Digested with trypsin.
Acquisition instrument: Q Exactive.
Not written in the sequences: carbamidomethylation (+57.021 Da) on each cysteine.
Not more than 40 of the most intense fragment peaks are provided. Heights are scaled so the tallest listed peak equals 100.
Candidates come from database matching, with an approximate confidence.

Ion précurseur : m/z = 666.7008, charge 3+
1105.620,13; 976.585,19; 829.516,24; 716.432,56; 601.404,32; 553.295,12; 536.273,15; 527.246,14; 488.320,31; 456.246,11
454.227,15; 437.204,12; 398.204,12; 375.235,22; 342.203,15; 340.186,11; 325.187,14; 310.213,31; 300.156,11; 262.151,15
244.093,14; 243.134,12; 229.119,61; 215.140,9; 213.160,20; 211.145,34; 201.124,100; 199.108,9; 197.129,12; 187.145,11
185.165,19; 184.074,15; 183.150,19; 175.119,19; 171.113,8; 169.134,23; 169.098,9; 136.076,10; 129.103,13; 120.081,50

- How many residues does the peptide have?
  The peptide has 18 residues.

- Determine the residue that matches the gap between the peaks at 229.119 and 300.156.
  Gap: 71.037 | Match: alanine (A) | Residue mass: 71.037

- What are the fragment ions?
  175.119 y1; 262.151 y2; 375.235 y3; 488.320 y4; 601.404 y5; 716.432 y6; 829.516 y7; 976.585 y8; 1105.620 y9; 229.119 b2; 300.156 b3; 201.124 a2; 169.098 internal AP; 169.134 internal PV-CO; 171.113 internal PT-CO; 197.129 internal PV; 199.108 internal PT; 342.203 internal IDI; 398.204 internal PTAQ; 527.246 internal PTAQE; 120.081 F immonium

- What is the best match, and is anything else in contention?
  DIAPVPTAQEFIDIILSR (very strong)

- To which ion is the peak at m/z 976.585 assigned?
  That peak, m/z 976.585, is y8: the last 8 residues (FIDIILSR), charge 1+.

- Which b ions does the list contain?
  b2 and b3.

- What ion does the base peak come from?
  m/z 201.124: a2, the first 2 residues (DI), charge 1+, minus CO.